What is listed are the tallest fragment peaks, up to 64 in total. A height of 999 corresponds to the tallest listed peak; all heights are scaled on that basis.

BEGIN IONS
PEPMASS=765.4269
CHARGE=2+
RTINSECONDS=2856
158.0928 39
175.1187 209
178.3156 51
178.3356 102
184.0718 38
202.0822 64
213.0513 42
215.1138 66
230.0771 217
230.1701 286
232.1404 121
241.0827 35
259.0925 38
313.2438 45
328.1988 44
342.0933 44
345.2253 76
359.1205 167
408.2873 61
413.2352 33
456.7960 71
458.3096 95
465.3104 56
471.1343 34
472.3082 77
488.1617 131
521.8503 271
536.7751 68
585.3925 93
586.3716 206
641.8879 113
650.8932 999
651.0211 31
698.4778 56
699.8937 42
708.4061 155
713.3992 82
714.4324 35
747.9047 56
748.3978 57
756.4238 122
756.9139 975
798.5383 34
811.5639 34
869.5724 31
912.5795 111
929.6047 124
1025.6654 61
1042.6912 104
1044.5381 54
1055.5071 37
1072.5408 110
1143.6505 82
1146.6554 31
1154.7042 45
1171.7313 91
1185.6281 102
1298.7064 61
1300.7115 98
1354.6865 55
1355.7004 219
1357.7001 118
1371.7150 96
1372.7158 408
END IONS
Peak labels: 175.1187 is y1 +R, 232.1404 is y2 +G, 345.2253 is y3 +L, 458.3096 is y4 +L, 408.2873 is y5²⁺ +K[TMT6plex], 929.6047 is y6 +N, 465.3104 is y6²⁺, 1042.6912 is y7 +L, 521.8503 is y7²⁺, 1171.7313 is y8 +E, 586.3716 is y8²⁺, 650.8932 is y9²⁺ +E, 708.4061 is y10²⁺ +D, 230.0771 is b2 +ND, 359.1205 is b3 +E, 488.1617 is b4 +E, 1072.5408 is b7 +LNK[TMT6plex], 536.7751 is b7²⁺, 1185.6281 is b8 +L, 1298.7064 is b9 +L, 158.0928 is y1-NH3, 215.1138 is y2-NH3, 328.1988 is y3-NH3, 798.5383 is y5-NH3, 912.5795 is y6-NH3, 456.7960 is y6-NH3²⁺, 1025.6654 is y7-NH3, 1154.7042 is y8-NH3, 641.8879 is y9-H2O²⁺, 699.8937 is y10-NH3²⁺, 213.0513 is b2-NH3, 342.0933 is b3-NH3, 471.1343 is b4-NH3, 1055.5071 is b7-NH3, 202.0822 is a2, 756.4238 is p-H2O²⁺, 756.9139 is p-NH3²⁺, 241.0827 is EE-H2O internal, 259.0925 is EE internal, 472.3082 is NK[TMT6plex] internal, 585.3925 is LNK[TMT6plex] internal, 698.4778 is LNK[TMT6plex]L internal, 714.4324 is ELNK[TMT6plex] internal, 230.1701 is tag ion
Proposed peptides:
  NDEELNK[TMT6plex]LLGR (0.99)
Formula: C62[13C]4H113N18[15N]O22 | Calculated mass: 1528.8412 Da | Precursor mass error: -1.3 ppm | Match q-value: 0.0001 | Neutral mass: 1528.839 Da | Residues whose order the peaks leave open: none

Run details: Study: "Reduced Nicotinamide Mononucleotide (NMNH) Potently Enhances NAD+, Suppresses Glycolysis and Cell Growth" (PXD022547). Species sampled: Homo sapiens. Sample conditions: material: cultured cells. Proteolysis: trypsin. Mass spectrometer Orbitrap Fusion Lumos, fragmentation HCD.